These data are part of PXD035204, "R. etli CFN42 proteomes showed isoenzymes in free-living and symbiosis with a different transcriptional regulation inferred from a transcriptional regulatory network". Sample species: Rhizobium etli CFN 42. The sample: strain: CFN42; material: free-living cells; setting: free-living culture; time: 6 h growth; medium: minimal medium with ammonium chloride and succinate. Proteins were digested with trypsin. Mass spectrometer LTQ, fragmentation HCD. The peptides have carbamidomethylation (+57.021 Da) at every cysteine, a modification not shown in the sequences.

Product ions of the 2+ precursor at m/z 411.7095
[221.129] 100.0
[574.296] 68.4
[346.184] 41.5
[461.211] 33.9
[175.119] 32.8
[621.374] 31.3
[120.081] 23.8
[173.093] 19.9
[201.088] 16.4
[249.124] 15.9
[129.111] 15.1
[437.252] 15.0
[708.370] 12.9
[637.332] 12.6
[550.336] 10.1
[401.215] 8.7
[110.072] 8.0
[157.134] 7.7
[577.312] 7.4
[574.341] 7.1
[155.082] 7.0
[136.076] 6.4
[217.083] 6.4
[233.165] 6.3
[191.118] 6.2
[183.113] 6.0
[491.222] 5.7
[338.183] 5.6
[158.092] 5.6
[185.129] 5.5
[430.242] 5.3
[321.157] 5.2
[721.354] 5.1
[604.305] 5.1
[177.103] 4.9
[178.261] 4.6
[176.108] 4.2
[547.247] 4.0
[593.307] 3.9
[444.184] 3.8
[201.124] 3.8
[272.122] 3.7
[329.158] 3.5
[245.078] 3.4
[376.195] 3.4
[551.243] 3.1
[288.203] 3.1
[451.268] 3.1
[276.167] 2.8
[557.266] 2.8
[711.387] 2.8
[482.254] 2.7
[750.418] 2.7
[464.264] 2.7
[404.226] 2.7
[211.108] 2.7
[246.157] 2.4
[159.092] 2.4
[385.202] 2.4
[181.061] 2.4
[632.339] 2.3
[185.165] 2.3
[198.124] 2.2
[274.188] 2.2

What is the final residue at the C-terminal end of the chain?
R (arginine).

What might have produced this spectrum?
TFIN[+0.9840]GNR [very strong, 99%]

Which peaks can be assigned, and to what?
- y1, 175.119
- y3, 346.184
- y4, 461.211
- y5, 574.296
- b2, 249.124
- y1-NH3, 158.092
- y3-NH3, 329.158
- y4-NH3, 444.184
- y5-NH3, 557.266
- a2, 221.129
- immonium F, 120.081